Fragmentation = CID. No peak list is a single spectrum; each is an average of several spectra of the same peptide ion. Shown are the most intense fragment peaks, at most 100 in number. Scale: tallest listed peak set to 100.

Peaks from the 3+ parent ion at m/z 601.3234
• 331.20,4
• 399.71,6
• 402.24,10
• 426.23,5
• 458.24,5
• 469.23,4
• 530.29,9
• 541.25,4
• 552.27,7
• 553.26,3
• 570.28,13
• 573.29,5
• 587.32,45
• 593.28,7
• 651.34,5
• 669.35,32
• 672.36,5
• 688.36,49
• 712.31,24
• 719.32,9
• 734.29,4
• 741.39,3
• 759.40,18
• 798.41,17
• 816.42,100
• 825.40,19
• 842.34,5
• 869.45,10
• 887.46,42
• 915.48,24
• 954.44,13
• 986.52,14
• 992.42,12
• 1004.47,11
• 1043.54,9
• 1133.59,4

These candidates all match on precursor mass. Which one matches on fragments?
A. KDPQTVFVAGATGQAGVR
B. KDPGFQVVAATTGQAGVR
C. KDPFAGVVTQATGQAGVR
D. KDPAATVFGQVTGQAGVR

Best fit: A
Per candidate, the matched b and y ions number 16 for A, 5 for B, 10 for C and 8 for D.

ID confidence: 0.99
Explained peaks:
y3 331.20
y4 402.24
y5 530.29
y6 587.32
y7 688.36
y8 759.40
y10 887.46
y12 1133.59
b4 469.23
b5 570.28
b6 669.35
b7 816.42
b8 915.48
b8(2+) 458.24
b9 986.52
b10 1043.54
y8-18 741.39
y10-18 869.45
b5-18 552.27
b5-17 553.26
b6-18 651.34
b7-18 798.41
b7-18(2+) 399.71
internal PQTV 426.23
internal PQTVF 573.29
internal PQTVFV 672.36